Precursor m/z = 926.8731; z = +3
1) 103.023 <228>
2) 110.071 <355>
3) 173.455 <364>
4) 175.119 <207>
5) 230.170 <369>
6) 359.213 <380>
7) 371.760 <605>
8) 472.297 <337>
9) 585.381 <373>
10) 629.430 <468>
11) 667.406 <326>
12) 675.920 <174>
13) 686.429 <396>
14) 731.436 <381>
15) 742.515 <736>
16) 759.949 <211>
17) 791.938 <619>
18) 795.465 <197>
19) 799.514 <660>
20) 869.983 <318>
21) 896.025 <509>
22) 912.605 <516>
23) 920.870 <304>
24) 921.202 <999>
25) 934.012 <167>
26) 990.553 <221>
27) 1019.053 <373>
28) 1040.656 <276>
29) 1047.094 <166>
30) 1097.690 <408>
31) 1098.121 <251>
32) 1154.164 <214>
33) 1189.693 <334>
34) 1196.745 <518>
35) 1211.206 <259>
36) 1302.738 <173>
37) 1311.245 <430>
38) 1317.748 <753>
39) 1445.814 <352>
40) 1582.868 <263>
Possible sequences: {"[TMT6plex]-EILTLLQGVHQGAGFQDIPK[TMT6plex]R": "near certain"}
Modifications: a TMT 6/10/11-plex tag on the N-terminus and a TMT 6/10/11-plex tag on K20
Formula: C120[13C]8H210N32[15N]2O34
Theoretical neutral mass: 2777.5958 Da
Precursor error: +0.6 ppm
Explained intensity: 82%
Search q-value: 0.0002
Species: Homo sapiens
Order taken from the database: G8-V9, G14-D17, P19-K20
Annotated peaks:
m/z 921.202: prec-NH3+++
m/z 1317.748: y10
m/z 742.515: y4
m/z 799.514: b5
m/z 791.938: y12++
m/z 371.760: y4++
m/z 1196.745: b9
m/z 912.605: b6
m/z 629.430: y3
m/z 686.429: b4
m/z 731.436: b11++
m/z 359.213: b1
m/z 1019.053: b17++
m/z 585.381: b3
m/z 230.170: cleaved tag
m/z 110.071: imm H
m/z 1445.814: y11
m/z 472.297: b2
m/z 1189.693: y8
m/z 667.406: b10++
m/z 869.983: y14++
m/z 920.870: prec-H2O+++
m/z 1040.656: b7
m/z 1582.868: y12
m/z 990.553: y16++
m/z 1154.164: y19++
m/z 759.949: b12++
m/z 175.119: y1
m/z 795.465: b13++
m/z 934.012: y15++
m/z 1047.094: y17++

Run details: The sample was prepared from Homo sapiens. Peptides were generated by digestion with trypsin. Fragment spectra were generated by HCD and measured on Orbitrap Fusion.